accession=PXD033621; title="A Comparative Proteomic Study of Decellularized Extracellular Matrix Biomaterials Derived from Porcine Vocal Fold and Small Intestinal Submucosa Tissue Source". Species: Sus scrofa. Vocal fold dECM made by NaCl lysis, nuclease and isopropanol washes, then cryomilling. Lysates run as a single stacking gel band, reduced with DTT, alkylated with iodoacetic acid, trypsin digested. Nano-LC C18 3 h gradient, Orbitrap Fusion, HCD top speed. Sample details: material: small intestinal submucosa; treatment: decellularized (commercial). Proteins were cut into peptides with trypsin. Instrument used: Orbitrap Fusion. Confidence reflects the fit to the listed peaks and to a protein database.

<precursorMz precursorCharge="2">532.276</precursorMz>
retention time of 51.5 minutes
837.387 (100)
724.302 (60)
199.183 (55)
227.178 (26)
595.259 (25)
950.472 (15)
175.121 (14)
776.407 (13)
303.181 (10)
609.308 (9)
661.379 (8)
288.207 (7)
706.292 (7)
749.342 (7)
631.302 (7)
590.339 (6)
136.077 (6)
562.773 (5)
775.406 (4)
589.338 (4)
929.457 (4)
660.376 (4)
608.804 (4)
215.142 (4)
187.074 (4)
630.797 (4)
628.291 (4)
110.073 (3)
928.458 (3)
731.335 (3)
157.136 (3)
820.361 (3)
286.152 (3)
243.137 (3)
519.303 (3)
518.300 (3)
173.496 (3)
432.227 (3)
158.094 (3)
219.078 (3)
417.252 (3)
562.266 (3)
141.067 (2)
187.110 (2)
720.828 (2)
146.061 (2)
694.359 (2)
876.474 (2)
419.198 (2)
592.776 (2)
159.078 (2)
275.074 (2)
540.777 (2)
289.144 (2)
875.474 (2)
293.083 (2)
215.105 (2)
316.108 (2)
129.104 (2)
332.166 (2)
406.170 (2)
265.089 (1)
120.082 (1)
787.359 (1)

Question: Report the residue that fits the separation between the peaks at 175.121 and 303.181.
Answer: The gap is 128.060, which matches glutamine (Q), residue mass 128.059.

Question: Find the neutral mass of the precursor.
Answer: That works out to 1062.537 Da: (m/z − 1.00728) × 2.

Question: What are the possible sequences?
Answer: LLIEM[Dioxidation]EQR, probability 90%

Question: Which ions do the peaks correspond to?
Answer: {"y1-NH3": 158.09, "y1": 175.12, "a2": 199.18, "internal IE-CO": 215.14, "b2": 227.18, "internal IE": 243.14, "internal EM[Dioxidation]-CO": 265.09, "internal EM[Dioxidation]-H2O": 275.07, "y2-NH3": 286.15, "internal EM[Dioxidation]": 293.08, "y2": 303.18, "internal IEM[Dioxidation]": 406.17, "y6 2+": 419.20, "y3": 432.23, "y4": 595.26, "y5-H2O": 706.29, "y5": 724.30, "y6-NH3": 820.36, "y6": 837.39, "y7": 950.47}

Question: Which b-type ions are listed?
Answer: b2.

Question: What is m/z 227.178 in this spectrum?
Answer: The ion observed at m/z 227.178 is b2. It represents the first 2 residues (LL), charge 1+.

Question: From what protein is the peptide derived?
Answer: Creatine kinase B-type (CKB, Q29594), residues 359 to 366.

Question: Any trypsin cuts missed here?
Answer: No.